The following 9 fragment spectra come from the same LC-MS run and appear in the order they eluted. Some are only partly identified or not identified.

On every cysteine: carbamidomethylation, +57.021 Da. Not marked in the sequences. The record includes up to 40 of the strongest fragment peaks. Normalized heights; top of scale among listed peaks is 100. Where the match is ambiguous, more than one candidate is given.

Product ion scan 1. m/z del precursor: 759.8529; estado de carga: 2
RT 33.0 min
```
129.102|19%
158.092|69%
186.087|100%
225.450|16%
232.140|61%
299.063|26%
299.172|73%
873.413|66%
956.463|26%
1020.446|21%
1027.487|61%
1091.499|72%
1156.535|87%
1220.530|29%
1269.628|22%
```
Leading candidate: NAIEAM(+15.99)NGQNLDGR
Est. probability: 90%
Theoretical neutral mass: 1517.6893 Da
Error: +1.3 ppm
Bond coverage: 6 of 13
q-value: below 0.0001
Taxon: Solanum lycopersicum
Labelled peaks: [(158.092, "a2"), (186.087, "b2"), (232.140, "y2"), (299.172, "b3"), (873.413, "y8"), (1020.446, "y9"), (1027.487, "y10-CH4SO"), (1091.499, "y10"), (1156.535, "y11-CH4SO"), (1220.530, "y11")]

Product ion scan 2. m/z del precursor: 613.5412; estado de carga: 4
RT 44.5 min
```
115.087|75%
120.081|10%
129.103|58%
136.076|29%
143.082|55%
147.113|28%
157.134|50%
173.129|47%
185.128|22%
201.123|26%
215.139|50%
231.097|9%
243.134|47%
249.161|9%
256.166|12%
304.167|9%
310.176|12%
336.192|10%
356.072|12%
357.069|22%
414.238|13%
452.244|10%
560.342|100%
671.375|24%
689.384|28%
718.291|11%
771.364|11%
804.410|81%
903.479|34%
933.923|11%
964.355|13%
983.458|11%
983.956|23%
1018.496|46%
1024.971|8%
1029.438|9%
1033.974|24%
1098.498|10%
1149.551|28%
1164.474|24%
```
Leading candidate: AAIETVEDKDTEMDVDEPSTKK
Est. probability: 99%
Theoretical neutral mass: 2450.1370 Da
Error: -0.5 ppm
Bond coverage: 11 of 21
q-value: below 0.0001
Taxon: Solanum lycopersicum
Labelled peaks: [(115.087, "a2"), (129.103, "y1-H2O"), (143.082, "b2"), (147.113, "y1"), (157.134, "internal AI-CO"), (173.129, "internal TV-CO"), (185.128, "internal AI"), (201.123, "internal TV"), (215.139, "internal IE-CO"), (231.097, "internal ET"), (243.134, "internal IE"), (256.166, "b3"), (336.192, "y6-H2O(2+)"), (414.238, "internal PSTK"), (452.244, "y8(2+)"), (560.342, "y5"), (671.375, "y6-H2O"), (689.384, "y6"), (804.410, "y7"), (903.479, "y8"), (933.923, "y16(2+)"), (983.458, "y17(2+)"), (983.956, "y17(2+) iso1"), (1024.971, "y18-H2O(2+)"), (1029.438, "b19-H2O(2+)"), (1033.974, "y18(2+)"), (1098.498, "y19(2+)"), (1149.551, "y10")]

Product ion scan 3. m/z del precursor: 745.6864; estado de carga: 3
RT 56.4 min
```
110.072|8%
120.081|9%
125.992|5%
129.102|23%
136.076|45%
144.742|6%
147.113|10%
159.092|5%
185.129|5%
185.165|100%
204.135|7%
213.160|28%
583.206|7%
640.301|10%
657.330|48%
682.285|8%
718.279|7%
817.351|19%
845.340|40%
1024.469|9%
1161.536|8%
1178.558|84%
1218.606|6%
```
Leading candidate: IVYGSGDEHVPGGFYPNGANGK
Est. probability: 90%
Theoretical neutral mass: 2234.0392 Da
Error: -0.8 ppm
Bond coverage: 5 of 21
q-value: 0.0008
Taxon: Solanum lycopersicum
Labelled peaks: [(110.072, "imm(H)"), (120.081, "imm(F)"), (129.102, "y1-H2O"), (136.076, "imm(Y)"), (147.113, "y1"), (185.165, "a2"), (204.135, "y2"), (213.160, "b2"), (640.301, "y7-NH3"), (657.330, "y7"), (1161.536, "y12-NH3"), (1178.558, "y12")]

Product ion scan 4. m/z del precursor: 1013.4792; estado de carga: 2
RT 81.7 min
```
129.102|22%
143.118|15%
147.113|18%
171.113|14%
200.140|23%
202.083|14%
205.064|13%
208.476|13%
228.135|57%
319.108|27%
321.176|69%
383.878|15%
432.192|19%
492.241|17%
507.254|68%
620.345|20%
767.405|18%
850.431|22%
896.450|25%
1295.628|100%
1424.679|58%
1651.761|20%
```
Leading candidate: AVGM(+15.99)NLEGDQVEFLWSSK
Est. probability: 99%
Theoretical neutral mass: 2024.9513 Da
Error: -3.7 ppm
Bond coverage: 10 of 17
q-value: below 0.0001
Taxon: Solanum lycopersicum
Labelled peaks: [(129.102, "y1-H2O"), (143.118, "a2"), (147.113, "y1"), (171.113, "b2"), (200.140, "a3"), (205.064, "internal GM(+15.99)"), (228.135, "b3"), (319.108, "internal GM(+15.99)N"), (321.176, "y3"), (432.192, "internal GM(+15.99)NL"), (507.254, "y4"), (620.345, "y5"), (767.405, "y6"), (896.450, "y7"), (1295.628, "y11"), (1424.679, "y12")]

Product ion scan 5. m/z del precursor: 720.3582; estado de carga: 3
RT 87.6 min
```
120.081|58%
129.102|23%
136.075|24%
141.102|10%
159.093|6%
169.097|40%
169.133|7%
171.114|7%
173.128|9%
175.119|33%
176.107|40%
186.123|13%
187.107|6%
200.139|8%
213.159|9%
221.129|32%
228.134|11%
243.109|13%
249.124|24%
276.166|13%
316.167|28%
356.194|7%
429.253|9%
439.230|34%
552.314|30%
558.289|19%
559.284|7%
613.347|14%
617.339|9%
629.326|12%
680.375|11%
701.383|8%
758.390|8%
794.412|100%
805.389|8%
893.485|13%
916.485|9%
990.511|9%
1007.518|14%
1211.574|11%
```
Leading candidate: FTPAFLEAAGM(+15.99)NVNQLYTR
Est. probability: 99%
Theoretical neutral mass: 2158.0517 Da
Error: +0.5 ppm
Bond coverage: 10 of 18
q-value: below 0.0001
Taxon: Solanum lycopersicum
Labelled peaks: [(120.081, "imm(F)"), (136.075, "imm(Y)"), (141.102, "internal PA-CO"), (169.097, "internal PA"), (175.119, "y1"), (221.129, "a2"), (243.109, "internal NQ"), (249.124, "b2"), (276.166, "y2"), (316.167, "internal PAF"), (356.194, "internal NQL"), (429.253, "internal PAFL"), (439.230, "y3"), (552.314, "y4"), (558.289, "internal PAFLE"), (629.326, "internal PAFLEA"), (680.375, "y5"), (794.412, "y6"), (893.485, "y7"), (990.511, "y8-NH3"), (1007.518, "y8"), (1211.574, "y10")]

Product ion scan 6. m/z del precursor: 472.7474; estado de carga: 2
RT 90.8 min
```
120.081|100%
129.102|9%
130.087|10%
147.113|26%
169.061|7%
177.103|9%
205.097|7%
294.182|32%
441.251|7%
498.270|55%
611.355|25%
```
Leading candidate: EGFLGFFK
Est. probability: 99%
Theoretical neutral mass: 943.4804 Da
Error: -0.1 ppm
Bond coverage: 5 of 7
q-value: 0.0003
Taxon: Solanum lycopersicum
Labelled peaks: [(120.081, "imm(F)"), (129.102, "y1-H2O"), (130.087, "y1-NH3"), (147.113, "y1"), (169.061, "b2-H2O"), (177.103, "internal GF-CO"), (205.097, "internal GF"), (294.182, "y2"), (441.251, "y3"), (498.270, "y4"), (611.355, "y5")]

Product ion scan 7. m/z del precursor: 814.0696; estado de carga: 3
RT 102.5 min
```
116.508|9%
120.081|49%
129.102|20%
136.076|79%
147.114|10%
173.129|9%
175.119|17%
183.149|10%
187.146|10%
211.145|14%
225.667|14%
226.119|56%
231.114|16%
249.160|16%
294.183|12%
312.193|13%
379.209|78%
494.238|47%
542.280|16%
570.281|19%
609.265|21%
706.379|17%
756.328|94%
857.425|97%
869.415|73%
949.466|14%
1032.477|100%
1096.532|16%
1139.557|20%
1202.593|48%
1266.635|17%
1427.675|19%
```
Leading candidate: GVPLTTESLDPQGLYLFDDGFR
Est. probability: 90%
Theoretical neutral mass: 2439.1958 Da
Error: -3.6 ppm
Bond coverage: 9 of 21
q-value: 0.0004
Taxon: Solanum lycopersicum
Labelled peaks: [(120.081, "imm(F)"), (129.102, "a2"), (136.076, "imm(Y)"), (175.119, "y1"), (183.149, "internal PL-CO"), (211.145, "internal PL"), (226.119, "internal PQ"), (294.183, "internal PLT-H2O"), (312.193, "internal PLT"), (379.209, "y3"), (494.238, "y4"), (542.280, "internal PLTTE"), (609.265, "y5"), (756.328, "y6"), (869.415, "y7"), (1032.477, "y8"), (1202.593, "y10"), (1427.675, "y12")]
Looks chimeric with: FTLGLFENPLADYK/2 at m/z 814.42, with y1 147.114, y6 706.379, y8 949.466, y9 1096.532, y11 1266.635

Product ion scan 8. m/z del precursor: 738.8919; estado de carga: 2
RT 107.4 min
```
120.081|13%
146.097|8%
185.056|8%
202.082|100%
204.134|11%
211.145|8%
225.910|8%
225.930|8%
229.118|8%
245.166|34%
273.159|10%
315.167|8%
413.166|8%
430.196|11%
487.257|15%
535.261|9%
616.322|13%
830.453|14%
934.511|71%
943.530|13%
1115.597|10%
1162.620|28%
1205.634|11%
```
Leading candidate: SNLDLPLFELMGK
Est. probability: 90%
Theoretical neutral mass: 1475.7694 Da
Error: -0.1 ppm
Bond coverage: 5 of 12
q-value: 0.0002
Taxon: Solanum lycopersicum
Labelled peaks: [(120.081, "imm(F)"), (185.056, "b2-NH3"), (202.082, "b2"), (204.134, "y2"), (211.145, "internal LP"), (229.118, "internal LD"), (315.167, "b3"), (413.166, "b4-NH3"), (430.196, "b4"), (487.257, "internal PLFE"), (934.511, "y8"), (1162.620, "y10")]

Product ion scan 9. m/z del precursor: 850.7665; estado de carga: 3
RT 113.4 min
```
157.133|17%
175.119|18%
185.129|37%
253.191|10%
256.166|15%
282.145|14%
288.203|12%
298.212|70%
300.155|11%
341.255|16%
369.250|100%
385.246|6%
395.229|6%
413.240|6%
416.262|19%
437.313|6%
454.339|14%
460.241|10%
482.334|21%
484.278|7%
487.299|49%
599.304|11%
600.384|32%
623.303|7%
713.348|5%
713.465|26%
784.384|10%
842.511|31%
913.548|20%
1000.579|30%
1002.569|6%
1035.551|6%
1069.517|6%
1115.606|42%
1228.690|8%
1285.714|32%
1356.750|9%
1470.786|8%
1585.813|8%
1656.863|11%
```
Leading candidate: KEPIVDVMNTVISAMALDYPTDK
Est. probability: 60%
Labelled peaks: [(460.241, "y4"), (623.303, "y5")]

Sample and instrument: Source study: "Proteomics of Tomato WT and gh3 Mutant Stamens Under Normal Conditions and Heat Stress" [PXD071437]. The sample derives from Solanum lycopersicum. Sample conditions: strain: Micro-Tom; material: stamens from 10 mm floral buds. Cleaved with trypsin. Measured on Q Exactive.